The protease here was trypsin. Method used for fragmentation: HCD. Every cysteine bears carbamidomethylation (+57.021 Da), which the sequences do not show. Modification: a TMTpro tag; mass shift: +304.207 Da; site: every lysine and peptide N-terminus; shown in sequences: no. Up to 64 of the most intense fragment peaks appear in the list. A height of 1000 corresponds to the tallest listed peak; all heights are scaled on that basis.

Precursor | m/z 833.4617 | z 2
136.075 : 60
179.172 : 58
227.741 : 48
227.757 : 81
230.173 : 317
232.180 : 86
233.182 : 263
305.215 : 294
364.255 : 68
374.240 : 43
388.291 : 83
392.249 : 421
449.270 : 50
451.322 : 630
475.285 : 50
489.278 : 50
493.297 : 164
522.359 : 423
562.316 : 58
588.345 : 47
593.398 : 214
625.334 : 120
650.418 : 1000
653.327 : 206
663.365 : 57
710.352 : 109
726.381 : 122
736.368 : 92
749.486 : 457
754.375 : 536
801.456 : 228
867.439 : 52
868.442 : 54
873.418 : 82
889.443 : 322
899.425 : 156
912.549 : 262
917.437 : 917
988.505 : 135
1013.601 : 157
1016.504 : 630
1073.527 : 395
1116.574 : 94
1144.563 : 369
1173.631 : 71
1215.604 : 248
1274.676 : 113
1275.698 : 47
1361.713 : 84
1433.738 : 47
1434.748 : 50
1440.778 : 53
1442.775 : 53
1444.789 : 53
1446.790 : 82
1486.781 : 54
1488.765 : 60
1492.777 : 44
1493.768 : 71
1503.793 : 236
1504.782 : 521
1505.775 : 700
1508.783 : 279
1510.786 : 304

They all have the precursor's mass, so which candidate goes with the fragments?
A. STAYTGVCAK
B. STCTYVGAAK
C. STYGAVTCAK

STCTYVGAAK, listed as B. Matches (b and y ions) = 8 for A, 18 for B and 8 for C.

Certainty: confident
Annotated peaks:
mz,ion
136.075,Imm-Y
305.215,whole tag
364.255,a1
392.249,b1
451.322,y1
475.285,b2-H2O
493.297,b2
522.359,y2
593.398,y3
625.334,a3
650.418,y4
653.327,b3
726.381,a4
736.368,b4-H2O
749.486,y5
754.375,b4
889.443,a5
899.425,b5-H2O
912.549,y6
917.437,b5
1013.601,y7
1016.504,b6
1073.527,b7
1116.574,a8
1144.563,b8
1173.631,y8
1215.604,b9
1274.676,y9